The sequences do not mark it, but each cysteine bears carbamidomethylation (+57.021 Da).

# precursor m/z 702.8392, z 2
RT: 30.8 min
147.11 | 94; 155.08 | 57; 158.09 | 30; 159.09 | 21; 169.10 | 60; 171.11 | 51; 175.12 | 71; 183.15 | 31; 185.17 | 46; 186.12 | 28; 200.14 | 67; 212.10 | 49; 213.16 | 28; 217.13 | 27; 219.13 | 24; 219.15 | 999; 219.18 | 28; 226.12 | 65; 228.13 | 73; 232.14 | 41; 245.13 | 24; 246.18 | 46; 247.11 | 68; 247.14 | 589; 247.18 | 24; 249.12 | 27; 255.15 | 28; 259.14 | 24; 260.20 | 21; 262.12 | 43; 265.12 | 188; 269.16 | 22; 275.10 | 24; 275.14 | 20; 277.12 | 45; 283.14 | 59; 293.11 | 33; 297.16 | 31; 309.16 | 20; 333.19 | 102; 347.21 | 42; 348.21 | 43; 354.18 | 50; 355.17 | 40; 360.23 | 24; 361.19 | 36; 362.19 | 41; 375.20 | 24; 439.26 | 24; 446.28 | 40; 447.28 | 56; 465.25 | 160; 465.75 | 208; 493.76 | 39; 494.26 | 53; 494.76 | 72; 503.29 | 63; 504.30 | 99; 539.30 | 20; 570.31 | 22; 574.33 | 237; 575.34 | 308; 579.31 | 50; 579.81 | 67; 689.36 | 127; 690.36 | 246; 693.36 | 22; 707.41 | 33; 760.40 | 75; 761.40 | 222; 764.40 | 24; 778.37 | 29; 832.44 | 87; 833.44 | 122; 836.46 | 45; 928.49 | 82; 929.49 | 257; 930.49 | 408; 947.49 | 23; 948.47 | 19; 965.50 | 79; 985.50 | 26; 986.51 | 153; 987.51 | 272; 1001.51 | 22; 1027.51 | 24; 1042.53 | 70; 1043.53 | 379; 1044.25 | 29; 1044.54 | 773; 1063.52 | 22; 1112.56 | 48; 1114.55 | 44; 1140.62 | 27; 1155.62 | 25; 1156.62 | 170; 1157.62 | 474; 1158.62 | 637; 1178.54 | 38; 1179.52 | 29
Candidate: EYFEENSFIVK (confidence 0.90)
Modified residues: none | Chemical formula: C66H93N13O21 | Calculated monoisotopic mass: 1403.6609 Da | Error: +2.1 ppm | Share of listed intensity explained: 6% | Bond coverage: 6 of 10 | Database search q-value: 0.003 | Neutral mass: 1403.664 Da
Labelled peaks: 147.11 [y1+], 246.18 [y2+], 265.12 [a2+], 275.10 [b2-H2O+], 293.11 [b2+], 707.41 [y6+], 836.46 [y7+], 947.49 [y8-H2O+], 948.47 [y8-NH3+], 965.50 [y8+], 1112.56 [y9+]
Likely co-fragmented peptide: FVLGGPAADAGLTGR/2 at m/z 701.38, with 175.12 [y1+], 232.14 [y2+], 247.14 [b2+], 333.19 [y3+], 360.23 [b3+], 446.28 [y4+], 503.29 [y5+], 574.33 [y6+], 689.36 [y7+], 760.40 [y8+], 928.49 [y10+], 985.50 [y11+], 1042.53 [y12+], 1155.62 [y13+]

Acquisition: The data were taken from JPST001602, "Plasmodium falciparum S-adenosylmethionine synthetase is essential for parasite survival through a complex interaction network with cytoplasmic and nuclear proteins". Sample details: organism: Plasmodium falciparum; strain: NF54; extract: streptavidin pull-down of biotinylated proteins; method: nanoLC-MS/MS Orbitrap Exploris 480 DDA positive mode. Protein cleavage by trypsin. Acquired with HCD fragmentation.